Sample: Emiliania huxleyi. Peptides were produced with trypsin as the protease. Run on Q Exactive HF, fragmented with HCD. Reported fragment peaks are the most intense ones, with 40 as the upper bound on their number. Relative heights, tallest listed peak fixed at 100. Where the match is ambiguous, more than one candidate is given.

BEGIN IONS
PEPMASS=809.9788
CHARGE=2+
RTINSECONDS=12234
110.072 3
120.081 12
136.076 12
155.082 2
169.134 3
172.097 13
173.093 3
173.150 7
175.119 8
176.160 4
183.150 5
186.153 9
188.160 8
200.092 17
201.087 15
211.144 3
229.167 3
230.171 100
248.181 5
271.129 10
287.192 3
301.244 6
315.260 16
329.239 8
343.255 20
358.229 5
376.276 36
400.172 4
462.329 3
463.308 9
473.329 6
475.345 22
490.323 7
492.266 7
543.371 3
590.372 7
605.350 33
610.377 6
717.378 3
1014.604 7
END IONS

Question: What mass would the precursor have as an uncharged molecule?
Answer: Subtract 1.00728 from the m/z and multiply the result by 2: 1617.943 Da.

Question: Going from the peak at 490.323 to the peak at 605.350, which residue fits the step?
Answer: The spacing of 115.027 matches aspartate (D), whose residue mass is 115.027.

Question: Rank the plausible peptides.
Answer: (tmt)-LFDPLVDDVK(tmt)
Confidence in the match: 99%
Not ruled out: none

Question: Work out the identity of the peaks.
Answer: 120.081 [F immonium], 230.171 [intact tag], 315.260 [a1], 343.255 [b1], 376.276 [y1], 462.329 [a2], 475.345 [y2], 490.323 [b2], 590.372 [y3], 605.350 [b3], 1014.604 [y7]

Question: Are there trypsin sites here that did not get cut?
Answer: The peptide contains none.

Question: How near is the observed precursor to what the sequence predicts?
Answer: Compared with the calculated m/z (809.9765), the error amounts to +2.9 ppm.